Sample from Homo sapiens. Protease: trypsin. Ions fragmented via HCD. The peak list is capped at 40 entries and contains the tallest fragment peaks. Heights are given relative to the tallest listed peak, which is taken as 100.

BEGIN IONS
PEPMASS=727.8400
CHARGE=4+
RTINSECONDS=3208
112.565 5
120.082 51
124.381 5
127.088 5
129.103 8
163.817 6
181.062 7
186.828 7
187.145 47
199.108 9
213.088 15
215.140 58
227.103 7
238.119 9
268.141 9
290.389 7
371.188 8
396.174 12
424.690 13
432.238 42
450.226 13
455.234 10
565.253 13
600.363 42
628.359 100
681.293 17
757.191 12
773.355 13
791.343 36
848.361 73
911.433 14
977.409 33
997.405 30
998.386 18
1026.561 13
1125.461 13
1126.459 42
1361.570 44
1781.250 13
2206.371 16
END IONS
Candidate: QRFPVPDSVLNM(+15.99)FPGTEEGPEDDSTK [highly likely, 90%]
Elemental formula: C125H190N32O46S
Measured neutral mass: 2907.331 Da
Residues the ladder does not order: Q1-F3, P4-V5, P6-F13, P14-E17, P20-E21, D23-K26
Peak labels: imm. F (120.082) | y1-H2O (129.103) | int. PE-CO (199.108) | int. PD (213.088) | int. PE (227.103) | b2-NH3 (268.141) | y7^2+ (396.174) | y8^2+ (424.690) | b3 (432.238) | y4 (450.226) | b8-H2O^2+ (455.234) | y5 (565.253) | a5 (600.363) | b5 (628.359) | y13^2+ (681.293) | y7 (791.343) | y8 (848.361) | y9 (977.409) | y13 (1361.570)